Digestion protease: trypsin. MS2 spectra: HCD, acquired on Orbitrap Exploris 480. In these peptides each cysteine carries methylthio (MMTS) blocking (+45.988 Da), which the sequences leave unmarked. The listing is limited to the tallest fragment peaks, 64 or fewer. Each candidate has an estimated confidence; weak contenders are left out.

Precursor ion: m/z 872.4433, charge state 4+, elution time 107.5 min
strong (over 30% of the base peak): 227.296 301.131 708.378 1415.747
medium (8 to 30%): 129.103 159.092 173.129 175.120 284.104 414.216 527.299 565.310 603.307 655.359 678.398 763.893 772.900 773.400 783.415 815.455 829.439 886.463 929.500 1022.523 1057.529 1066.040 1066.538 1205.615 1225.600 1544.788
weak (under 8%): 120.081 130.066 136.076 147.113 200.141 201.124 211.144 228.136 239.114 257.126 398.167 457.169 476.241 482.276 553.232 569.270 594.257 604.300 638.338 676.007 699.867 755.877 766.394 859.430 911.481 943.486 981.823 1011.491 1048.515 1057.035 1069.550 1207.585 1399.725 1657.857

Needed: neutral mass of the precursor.
From (m/z − 1.00728) × 4 we get 3485.744 Da.

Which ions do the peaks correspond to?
{"175.120": "y1", "565.310": "y4", "678.398": "y5", "815.455": "y6", "929.500": "y7", "1205.615": "y9", "603.307": "y9²⁺", "1415.747": "y11", "708.378": "y11²⁺", "1544.788": "y12", "772.900": "y12²⁺", "1657.857": "y13", "829.439": "y13²⁺", "886.463": "y14²⁺", "943.486": "y15²⁺", "1022.523": "y17²⁺", "1066.040": "y18²⁺", "859.430": "y23³⁺", "301.131": "b2", "414.216": "b3", "527.299": "b4", "655.359": "b5", "783.415": "b6", "911.481": "b7", "1069.550": "b9", "699.867": "y11-NH3²⁺", "763.893": "y12-H2O²⁺", "1057.035": "y18-H2O²⁺", "1057.529": "y18-NH3²⁺", "284.104": "b2-NH3", "638.338": "b5-NH3", "766.394": "b6-NH3", "1225.600": "b11-H2O", "173.129": "internal SI-CO", "200.141": "internal NL-CO", "201.124": "internal SI", "211.144": "internal PL", "228.136": "internal NL", "257.126": "internal QQ", "120.081": "imm(F)", "136.076": "imm(Y)", "159.092": "imm(W)", "773.400": "y12²⁺ M+1", "1066.538": "y18²⁺ M+1"}

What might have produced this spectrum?
#1 WNLLQQQGTSSISGTNNLEPLFENHINYLR | 99%